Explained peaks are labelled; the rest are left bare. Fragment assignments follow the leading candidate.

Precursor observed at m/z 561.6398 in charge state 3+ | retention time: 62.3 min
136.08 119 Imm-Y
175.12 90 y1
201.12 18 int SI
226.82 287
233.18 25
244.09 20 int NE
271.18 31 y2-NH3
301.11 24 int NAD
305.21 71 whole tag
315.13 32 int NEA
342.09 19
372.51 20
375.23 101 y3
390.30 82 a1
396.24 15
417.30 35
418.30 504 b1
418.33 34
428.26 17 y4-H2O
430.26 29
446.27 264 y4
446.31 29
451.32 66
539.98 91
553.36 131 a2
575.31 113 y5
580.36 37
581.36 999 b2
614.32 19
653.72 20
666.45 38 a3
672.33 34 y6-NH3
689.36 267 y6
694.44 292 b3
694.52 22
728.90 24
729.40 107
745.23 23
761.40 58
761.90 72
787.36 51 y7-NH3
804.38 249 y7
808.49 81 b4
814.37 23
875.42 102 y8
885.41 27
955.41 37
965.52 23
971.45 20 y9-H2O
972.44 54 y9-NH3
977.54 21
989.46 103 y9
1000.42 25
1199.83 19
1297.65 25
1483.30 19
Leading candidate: [TMTpro]-LYINADNEASIR
ID confidence: 0.99
Modified residues: a TMTpro tag on the N-terminus; Calculated monoisotopic mass: 1681.8960 Da; Precursor error: +0.9 ppm; Explained intensity: 76%; Cleavages seen: 10 of 11

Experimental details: Cleaved with trypsin. Analysis was carried out on Orbitrap Fusion Lumos.